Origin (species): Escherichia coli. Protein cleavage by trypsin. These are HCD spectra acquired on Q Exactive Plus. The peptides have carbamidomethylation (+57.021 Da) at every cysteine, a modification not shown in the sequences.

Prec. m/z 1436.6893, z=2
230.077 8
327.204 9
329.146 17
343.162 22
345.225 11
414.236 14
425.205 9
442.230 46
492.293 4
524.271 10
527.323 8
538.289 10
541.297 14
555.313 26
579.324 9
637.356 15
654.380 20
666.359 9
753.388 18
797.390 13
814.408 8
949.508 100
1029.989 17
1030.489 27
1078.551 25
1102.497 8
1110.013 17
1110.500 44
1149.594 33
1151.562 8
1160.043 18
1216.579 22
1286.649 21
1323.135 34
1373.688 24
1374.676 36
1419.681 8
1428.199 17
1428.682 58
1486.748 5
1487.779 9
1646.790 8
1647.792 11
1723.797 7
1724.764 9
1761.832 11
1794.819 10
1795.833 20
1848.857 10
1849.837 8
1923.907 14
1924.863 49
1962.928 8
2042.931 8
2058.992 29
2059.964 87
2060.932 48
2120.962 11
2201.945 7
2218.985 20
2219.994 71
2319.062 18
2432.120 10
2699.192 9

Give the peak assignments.
int. DN 230.077, int. NVL 327.204, int. DNV 329.146, b3 343.162, y3 345.225, a4 414.236, b4-NH3 425.205, b4 442.230, y4 492.293, a5 527.323, b5-NH3 538.289, b5 555.313, y5 579.324, b6-NH3 637.356, b6 654.380, y6 666.359, y7 753.388, b7-NH3 797.390, b7 814.408, y9 949.508, y19²⁺ 1029.989, y19²⁺ iso1 1030.489, y10 1078.551, y20²⁺ 1110.013, y11 1149.594, y12 1286.649, y13 1373.688, precursor-NH3²⁺ 1428.199, y14 1486.748, y15 1646.790, y15 iso1 1647.792, b15 1723.797, b16 1794.819, b16 iso1 1795.833, y19 2058.992, y20-NH3 2201.945, y20 2218.985

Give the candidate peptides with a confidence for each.
IDNVLVCPNSNCISHAEPVSSSFAVR
ID confidence: 99%

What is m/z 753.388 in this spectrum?
The signal at m/z 753.388 is annotated y7: the last 7 residues (SSSFAVR), charge 1+.